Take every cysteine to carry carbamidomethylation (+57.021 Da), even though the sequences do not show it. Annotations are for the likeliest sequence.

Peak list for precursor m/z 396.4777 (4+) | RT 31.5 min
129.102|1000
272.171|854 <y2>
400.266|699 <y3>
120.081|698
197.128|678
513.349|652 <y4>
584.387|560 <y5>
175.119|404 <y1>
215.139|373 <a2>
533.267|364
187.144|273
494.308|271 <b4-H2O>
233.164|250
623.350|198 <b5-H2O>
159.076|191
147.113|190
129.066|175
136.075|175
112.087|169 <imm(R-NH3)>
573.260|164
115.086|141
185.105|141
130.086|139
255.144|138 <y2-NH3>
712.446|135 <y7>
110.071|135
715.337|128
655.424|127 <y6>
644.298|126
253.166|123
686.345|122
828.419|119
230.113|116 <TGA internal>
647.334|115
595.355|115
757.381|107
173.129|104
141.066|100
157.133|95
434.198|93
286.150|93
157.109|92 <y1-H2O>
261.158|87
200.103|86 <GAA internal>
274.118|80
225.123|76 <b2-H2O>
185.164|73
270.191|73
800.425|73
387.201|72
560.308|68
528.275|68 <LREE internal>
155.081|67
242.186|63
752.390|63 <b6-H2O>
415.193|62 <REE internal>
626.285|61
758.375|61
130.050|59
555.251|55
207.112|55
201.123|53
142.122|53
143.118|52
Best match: ELLREETGAALKPR
Chance of being right: 99%
Mods: none | Molecular formula: C68H119N21O22 | Calculated monoisotopic mass: 1581.8839 Da | Intensity explained: 41% | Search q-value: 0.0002 | Protein: Collagen alpha-1(XVIII) chain (COL18A1, P39060) | Protein's organism: Homo sapiens | Measured neutral mass: 1581.882 Da

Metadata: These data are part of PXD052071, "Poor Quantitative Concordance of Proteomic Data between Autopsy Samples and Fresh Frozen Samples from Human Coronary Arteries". Source species: Homo sapiens. Conditions of this sample: material: left anterior descending coronary artery, distal segment. Protease used: trypsin. Spectra were acquired by HCD fragmentation; the instrument was Q Exactive HF.